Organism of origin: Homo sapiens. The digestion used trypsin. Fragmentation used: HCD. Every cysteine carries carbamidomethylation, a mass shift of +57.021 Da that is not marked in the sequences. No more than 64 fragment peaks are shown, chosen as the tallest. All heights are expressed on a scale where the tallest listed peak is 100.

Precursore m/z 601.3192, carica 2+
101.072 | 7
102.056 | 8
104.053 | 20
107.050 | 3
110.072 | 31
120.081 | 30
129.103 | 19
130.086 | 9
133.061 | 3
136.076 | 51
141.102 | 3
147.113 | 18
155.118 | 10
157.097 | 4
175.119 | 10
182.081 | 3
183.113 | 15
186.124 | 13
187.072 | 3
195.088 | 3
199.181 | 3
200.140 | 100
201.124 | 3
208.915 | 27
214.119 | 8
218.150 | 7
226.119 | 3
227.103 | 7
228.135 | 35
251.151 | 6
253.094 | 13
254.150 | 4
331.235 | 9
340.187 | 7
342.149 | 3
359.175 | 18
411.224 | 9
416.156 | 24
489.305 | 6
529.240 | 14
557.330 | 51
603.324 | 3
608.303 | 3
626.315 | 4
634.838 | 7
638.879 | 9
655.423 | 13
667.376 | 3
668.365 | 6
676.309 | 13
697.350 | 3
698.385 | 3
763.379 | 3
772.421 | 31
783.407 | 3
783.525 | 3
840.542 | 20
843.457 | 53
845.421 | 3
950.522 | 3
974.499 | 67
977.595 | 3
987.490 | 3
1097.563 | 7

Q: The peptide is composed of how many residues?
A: Residues: 11.

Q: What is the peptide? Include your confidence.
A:
- NLMASQPQ[Deamidated]LAK - 99%

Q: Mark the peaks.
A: immonium Q = 101.07, immonium M = 104.05, y1-H2O = 129.10, y1-NH3 = 130.09, y1 = 147.11, a2 = 200.14, y2-NH3 = 201.12, y2 = 218.15, int QP = 226.12, int PQ[Deamidated] = 227.10, b2 = 228.14, y3 = 331.24, int PQ[Deamidated]L = 340.19, b3-NH3 = 342.15, b3 = 359.18, int PQ[Deamidated]LA = 411.22, y5 = 557.33, y6-NH3 = 668.37, y7 = 772.42, y8 = 843.46, y9 = 974.50

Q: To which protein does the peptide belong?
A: Plakophilin-1 (PKP1, Q13835), residues 667 to 677.